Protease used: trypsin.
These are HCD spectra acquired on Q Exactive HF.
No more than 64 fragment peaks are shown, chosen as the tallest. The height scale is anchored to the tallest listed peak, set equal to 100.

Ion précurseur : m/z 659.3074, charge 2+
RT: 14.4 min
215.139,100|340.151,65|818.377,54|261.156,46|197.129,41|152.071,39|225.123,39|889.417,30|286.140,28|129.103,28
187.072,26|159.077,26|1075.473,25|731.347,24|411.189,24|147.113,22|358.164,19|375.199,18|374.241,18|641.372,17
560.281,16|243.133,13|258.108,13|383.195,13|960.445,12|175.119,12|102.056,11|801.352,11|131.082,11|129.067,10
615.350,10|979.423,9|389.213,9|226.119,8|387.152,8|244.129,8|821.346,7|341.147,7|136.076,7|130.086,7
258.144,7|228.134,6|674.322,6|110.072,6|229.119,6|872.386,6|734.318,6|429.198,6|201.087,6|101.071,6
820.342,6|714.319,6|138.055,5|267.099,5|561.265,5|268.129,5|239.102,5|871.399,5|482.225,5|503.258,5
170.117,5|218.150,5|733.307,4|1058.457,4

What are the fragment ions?
- 101.071: Imm-Q
- 102.056: a1
- 129.103: y1-H2O
- 130.086: y1-NH3
- 131.082: int AS-CO
- 147.113: y1
- 159.077: int AS
- 187.072: int DA
- 215.139: a2
- 225.123: b2-H2O
- 229.119: int ID
- 243.133: b2
- 244.129: y2-NH3
- 258.108: int DAA
- 261.156: y2
- 340.151: b3-H2O
- 358.164: b3
- 375.199: y3
- 411.189: b4-H2O
- 429.198: b4
- 482.225: b5-H2O
- 503.258: y4
- 560.281: y5
- 674.322: y6
- 714.319: y7-NH3
- 731.347: y7
- 801.352: y8-NH3
- 818.377: y8
- 871.399: y9-H2O
- 872.386: y9-NH3
- 889.417: y9
- 960.445: y10
- 1058.457: y11-NH3
- 1075.473: y11

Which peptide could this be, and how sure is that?
EIDAASGNGQNNK
Reliability: 0.99
Competing matches: none in contention

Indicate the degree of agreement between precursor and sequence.
Compared with the calculated m/z (659.3051), the error amounts to +3.5 ppm.

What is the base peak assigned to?
m/z: 215.139 | Ion: a2 | Description: the first 2 residues (EI), charge 1+, minus CO

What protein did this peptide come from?
A-to-I RNA editing regulator adr-1 (adr-1, Q9U3D6, Caenorhabditis elegans), residues 262 to 274.